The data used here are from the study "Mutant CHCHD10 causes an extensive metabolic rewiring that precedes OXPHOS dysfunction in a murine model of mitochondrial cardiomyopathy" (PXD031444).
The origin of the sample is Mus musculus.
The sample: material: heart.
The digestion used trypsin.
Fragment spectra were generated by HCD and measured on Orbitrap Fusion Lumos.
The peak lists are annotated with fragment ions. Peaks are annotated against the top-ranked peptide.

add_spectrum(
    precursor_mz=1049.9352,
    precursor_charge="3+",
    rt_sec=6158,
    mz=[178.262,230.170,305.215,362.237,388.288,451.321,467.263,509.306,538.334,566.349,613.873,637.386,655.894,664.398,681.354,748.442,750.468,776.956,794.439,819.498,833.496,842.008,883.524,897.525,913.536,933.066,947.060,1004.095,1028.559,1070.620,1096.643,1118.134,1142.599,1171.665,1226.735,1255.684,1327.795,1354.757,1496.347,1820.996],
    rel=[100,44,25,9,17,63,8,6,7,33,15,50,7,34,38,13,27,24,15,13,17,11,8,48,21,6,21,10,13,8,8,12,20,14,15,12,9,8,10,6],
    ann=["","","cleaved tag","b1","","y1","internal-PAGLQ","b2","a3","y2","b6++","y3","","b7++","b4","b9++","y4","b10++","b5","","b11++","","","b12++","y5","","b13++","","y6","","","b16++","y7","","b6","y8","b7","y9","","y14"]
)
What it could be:
1. (tmtpro)-GFGDLK(tmtpro)TPAGLQVLNDYLADK(tmtpro) (very high)
Modifications: a TMTpro tag on the N-terminus, a TMTpro tag on K6 and a TMTpro tag on K21
Calculated monoisotopic mass: 3146.7797 Da
Precursor error: +1.3 ppm
Bonds covered: 18 of 20
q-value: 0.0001